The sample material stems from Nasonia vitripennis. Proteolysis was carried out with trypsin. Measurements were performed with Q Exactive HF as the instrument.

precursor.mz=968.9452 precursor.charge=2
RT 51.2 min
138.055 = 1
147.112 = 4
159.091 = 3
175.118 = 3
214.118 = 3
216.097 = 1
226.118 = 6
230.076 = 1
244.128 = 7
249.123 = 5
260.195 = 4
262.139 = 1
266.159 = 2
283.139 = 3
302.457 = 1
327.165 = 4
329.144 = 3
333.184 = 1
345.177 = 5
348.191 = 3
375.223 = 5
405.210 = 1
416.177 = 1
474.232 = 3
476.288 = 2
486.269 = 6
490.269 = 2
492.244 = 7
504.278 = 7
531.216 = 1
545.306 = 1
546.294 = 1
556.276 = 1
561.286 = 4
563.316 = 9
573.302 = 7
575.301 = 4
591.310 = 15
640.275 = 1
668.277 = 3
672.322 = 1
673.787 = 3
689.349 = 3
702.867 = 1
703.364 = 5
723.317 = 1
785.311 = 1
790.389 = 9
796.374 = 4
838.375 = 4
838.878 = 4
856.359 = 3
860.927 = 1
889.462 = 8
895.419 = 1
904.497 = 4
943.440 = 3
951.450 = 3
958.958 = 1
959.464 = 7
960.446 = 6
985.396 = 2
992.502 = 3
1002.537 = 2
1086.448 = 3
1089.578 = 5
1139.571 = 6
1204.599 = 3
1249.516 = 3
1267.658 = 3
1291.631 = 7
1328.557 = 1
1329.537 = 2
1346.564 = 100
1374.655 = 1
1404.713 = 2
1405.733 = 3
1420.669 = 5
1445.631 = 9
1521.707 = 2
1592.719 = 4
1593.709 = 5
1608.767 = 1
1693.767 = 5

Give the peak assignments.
{"147.112": "y1", "262.139": "y2", "375.223": "y3", "575.301": "y5", "703.364": "y6", "790.389": "y7", "889.462": "y8", "1002.537": "y9", "1089.578": "y10", "1204.599": "y11", "1291.631": "y12", "1420.669": "y13", "1521.707": "y14", "1608.767": "y15", "214.118": "b2", "329.144": "b3", "416.177": "b4", "244.128": "y2-H2O", "796.374": "y15-NH3^2", "960.446": "parent-NH3^2"}

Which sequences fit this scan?
VNDSTESDSIVSQAELDK, 90%
Looks chimeric with: DKTFVPYTEAC(+57.02)YEASR, 2+, precursor 968.94. Ions: y1 175.118, b3 345.177, b4 492.244, b5 591.310, y7 856.359, y8 985.396, y9 1086.448, y10 1249.516, y11 1346.564, y12 1445.631